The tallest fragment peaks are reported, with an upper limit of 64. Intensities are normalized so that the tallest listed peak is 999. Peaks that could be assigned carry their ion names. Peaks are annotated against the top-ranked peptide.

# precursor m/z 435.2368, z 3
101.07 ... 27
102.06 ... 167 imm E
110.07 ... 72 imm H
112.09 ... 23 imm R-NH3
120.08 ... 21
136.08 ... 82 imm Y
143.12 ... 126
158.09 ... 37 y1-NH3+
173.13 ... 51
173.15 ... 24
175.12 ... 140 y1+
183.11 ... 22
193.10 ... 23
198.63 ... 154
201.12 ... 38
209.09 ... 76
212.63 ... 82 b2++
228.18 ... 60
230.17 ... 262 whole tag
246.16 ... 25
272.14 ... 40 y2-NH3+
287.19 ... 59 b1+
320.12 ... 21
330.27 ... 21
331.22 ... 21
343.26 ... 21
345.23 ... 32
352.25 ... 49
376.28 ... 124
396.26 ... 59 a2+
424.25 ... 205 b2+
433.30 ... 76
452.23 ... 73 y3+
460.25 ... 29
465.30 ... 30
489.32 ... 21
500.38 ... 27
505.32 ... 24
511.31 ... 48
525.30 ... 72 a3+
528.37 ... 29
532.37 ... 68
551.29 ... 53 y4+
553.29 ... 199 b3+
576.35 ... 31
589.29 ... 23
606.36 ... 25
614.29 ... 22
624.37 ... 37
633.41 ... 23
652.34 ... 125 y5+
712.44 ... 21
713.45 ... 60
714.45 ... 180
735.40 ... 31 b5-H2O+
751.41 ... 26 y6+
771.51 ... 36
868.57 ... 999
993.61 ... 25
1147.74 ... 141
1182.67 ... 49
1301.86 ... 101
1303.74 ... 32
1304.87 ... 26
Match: [+229.1629]-GHEVTVYNR, 99%
Modified residues: a TMT 6/10/11-plex tag on the N-terminus
Formula: C54[13C]4H91N16[15N]O17
Precursor mass error: +0.2 ppm
Cleavages seen: 7 of 8
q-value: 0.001
From protein: 3-Hydroxyisobutyrate dehydrogenase (H16_B1657, Q0K0N2)
Residues: 23-31
Observed mass: 1302.689 Da
Stretches of unproven order: Y7-N8

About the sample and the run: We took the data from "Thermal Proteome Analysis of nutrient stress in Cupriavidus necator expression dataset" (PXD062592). Sample organism: Cupriavidus necator H16. Experimental condition: strain: H16; material: cells. Digestion enzyme: trypsin. Note that the instrument was Q Exactive. Fragments with a clear isotope pattern were recalculated as singly charged ions.